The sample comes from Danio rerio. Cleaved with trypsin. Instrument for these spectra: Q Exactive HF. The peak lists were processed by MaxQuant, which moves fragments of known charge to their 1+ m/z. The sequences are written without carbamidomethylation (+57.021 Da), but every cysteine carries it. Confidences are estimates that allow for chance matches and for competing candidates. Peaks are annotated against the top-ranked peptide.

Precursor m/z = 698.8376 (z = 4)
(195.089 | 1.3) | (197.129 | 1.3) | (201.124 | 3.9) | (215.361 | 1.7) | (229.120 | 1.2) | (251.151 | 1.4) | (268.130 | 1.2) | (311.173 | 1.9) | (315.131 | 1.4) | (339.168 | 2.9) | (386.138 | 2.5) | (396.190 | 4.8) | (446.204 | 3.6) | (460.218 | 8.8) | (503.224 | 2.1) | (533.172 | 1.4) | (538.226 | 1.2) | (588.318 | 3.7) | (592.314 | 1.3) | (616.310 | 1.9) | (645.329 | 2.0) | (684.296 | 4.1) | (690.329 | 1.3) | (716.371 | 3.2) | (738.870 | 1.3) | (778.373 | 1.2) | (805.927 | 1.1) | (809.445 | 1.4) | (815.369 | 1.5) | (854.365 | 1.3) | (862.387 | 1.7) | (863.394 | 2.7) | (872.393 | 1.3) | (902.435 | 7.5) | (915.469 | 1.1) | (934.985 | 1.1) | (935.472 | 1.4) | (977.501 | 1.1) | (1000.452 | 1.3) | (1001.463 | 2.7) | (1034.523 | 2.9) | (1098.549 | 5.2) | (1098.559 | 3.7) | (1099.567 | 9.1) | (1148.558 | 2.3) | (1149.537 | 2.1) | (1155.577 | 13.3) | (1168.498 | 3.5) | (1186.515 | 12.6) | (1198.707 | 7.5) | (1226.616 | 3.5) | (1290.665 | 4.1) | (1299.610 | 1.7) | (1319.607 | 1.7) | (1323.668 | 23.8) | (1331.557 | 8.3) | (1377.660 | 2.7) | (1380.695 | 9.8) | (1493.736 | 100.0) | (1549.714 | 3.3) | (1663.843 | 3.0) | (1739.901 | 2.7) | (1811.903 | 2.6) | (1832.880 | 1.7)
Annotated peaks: 197.13 -> PV internal, 268.13 -> P[Oxidation]GP internal, 311.17 -> GPVG internal, 315.13 -> b3, 339.17 -> P[Oxidation]GPA internal, 396.19 -> P[Oxidation]GPAG internal, 446.20 -> P[Oxidation]GFQ internal, 460.22 -> y4, 503.22 -> P[Oxidation]GFQG internal, 538.23 -> b6-H2O, 616.31 -> P[Oxidation]GFQGL internal, 645.33 -> y6, 684.30 -> b8, 716.37 -> y7, 854.37 -> b10, 902.44 -> y9, 1098.55 -> y11, 1155.58 -> y12, 1168.50 -> b13-H2O, 1186.52 -> b13, 1226.62 -> y13, 1299.61 -> b14, 1323.67 -> y14, 1380.70 -> y15, 1493.74 -> y16, 1663.84 -> y18
Top hit: GEQGPSGAP[Oxidation]GFQGLP[Oxidation]GPAGPVGEAGKP[Oxidation]GDR
How sure: medium
Measured neutral mass: 2791.321 Da